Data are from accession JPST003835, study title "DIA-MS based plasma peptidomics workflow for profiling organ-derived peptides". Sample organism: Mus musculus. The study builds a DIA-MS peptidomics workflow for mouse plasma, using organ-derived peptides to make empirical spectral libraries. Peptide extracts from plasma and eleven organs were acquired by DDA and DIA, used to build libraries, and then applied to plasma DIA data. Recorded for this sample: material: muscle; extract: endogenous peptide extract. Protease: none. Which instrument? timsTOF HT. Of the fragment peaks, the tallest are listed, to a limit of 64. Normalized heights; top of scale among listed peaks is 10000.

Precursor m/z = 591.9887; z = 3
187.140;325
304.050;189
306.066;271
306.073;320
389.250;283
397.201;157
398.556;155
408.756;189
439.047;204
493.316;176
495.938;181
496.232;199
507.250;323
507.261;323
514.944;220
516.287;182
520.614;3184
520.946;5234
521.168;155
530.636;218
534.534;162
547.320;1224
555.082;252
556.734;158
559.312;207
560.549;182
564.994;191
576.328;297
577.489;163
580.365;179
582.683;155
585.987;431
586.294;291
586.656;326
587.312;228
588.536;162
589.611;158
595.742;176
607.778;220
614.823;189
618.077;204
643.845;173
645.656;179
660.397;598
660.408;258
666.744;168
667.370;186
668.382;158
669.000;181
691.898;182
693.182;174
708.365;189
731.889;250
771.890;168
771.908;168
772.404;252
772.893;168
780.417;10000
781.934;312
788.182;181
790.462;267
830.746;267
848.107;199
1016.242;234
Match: TLPERMKEELSALTR 90%
Mods: none
Formula: C75H132N22O25S
Error: -0.7 ppm
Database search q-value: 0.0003
Neutral mass: 1772.944 Da
Residues whose order the peaks leave open: T1-L2, R5-E9, S11-A12, L13-R15
Annotation:
389.250	y3
547.320	y5
660.408	y6
667.370	y11 2+
731.889	y12 2+
780.417	y13 2+
520.614	y13 3+
771.908	y13-NH3 2+
187.140	a2
585.987	precursor-H2O 3+
520.946	y13 3+ iso1
772.404	y13-NH3 2+ iso1